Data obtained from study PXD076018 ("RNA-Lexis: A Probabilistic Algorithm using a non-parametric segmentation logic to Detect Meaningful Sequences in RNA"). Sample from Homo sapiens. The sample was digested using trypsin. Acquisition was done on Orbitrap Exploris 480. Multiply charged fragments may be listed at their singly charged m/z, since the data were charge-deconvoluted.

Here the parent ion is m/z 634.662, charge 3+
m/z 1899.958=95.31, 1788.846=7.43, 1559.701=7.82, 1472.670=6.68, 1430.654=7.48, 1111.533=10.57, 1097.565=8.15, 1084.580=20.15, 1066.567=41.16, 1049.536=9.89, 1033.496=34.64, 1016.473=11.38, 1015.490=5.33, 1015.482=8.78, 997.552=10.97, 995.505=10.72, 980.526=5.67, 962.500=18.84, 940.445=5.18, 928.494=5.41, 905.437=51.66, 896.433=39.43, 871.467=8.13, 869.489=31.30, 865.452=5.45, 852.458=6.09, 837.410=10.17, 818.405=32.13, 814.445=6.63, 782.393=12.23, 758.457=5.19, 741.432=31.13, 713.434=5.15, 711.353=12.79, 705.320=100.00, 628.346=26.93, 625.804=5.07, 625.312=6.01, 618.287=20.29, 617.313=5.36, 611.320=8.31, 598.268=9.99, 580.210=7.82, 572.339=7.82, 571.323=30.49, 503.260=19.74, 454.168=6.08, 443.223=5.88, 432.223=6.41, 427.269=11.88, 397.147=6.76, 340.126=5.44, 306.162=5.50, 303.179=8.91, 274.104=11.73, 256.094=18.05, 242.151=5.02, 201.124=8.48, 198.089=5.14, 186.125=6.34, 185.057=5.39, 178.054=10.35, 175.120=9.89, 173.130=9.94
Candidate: K(cam)QISNLQQSISDAEQR (prob. 0.60); (cam)-KQISNLQQSISDAEQR (prob. 0.25)
The site of the modification is ambiguous.
Observed mass: 1900.964 Da
Matched peaks (best match):
m/z 1899.958=95.31 <none>, 1788.846=7.43 <none>, 1559.701=7.82 <none>, 1472.670=6.68 <none>, 1430.654=7.48 <none>, 1111.533=10.57 <none>, 1097.565=8.15 <none>, 1084.580=20.15 <b9>, 1066.567=41.16 <b9-H2O>, 1049.536=9.89 <none>, 1033.496=34.64 <y9>, 1016.473=11.38 <y9-NH3>, 1015.490=5.33 <none>, 1015.482=8.78 <y9-H2O>, 997.552=10.97 <b8>, 995.505=10.72 <none>, 980.526=5.67 <b8-NH3>, 962.500=18.84 <none>, 940.445=5.18 <none>, 928.494=5.41 <none>, 905.437=51.66 <y8>, 896.433=39.43 <none>, 871.467=8.13 <none>, 869.489=31.30 <b7>, 865.452=5.45 <none>, 852.458=6.09 <b7-NH3>, 837.410=10.17 <none>, 818.405=32.13 <y7>, 814.445=6.63 <none>, 782.393=12.23 <none>, 758.457=5.19 <none>, 741.432=31.13 <b6>, 713.434=5.15 <a6>, 711.353=12.79 <none>, 705.320=100.00 <y6>, 628.346=26.93 <b5>, 625.804=5.07 <none>, 625.312=6.01 <none>, 618.287=20.29 <y5>, 617.313=5.36 <none>, 611.320=8.31 <b5-NH3>, 598.268=9.99 <none>, 580.210=7.82 <none>, 572.339=7.82 <none>, 571.323=30.49 <none>, 503.260=19.74 <y4>, 454.168=6.08 <none>, 443.223=5.88 <none>, 432.223=6.41 <y3>, 427.269=11.88 <b3>, 397.147=6.76 <none>, 340.126=5.44 <none>, 306.162=5.50 <b5-NH3^2+>, 303.179=8.91 <y2>, 274.104=11.73 <SDA internal>, 256.094=18.05 <SDA-H2O internal>, 242.151=5.02 <QI internal>, 201.124=8.48 <IS internal>, 198.089=5.14 <none>, 186.125=6.34 <none>, 185.057=5.39 <none>, 178.054=10.35 <none>, 175.120=9.89 <y1>, 173.130=9.94 <IS-CO internal>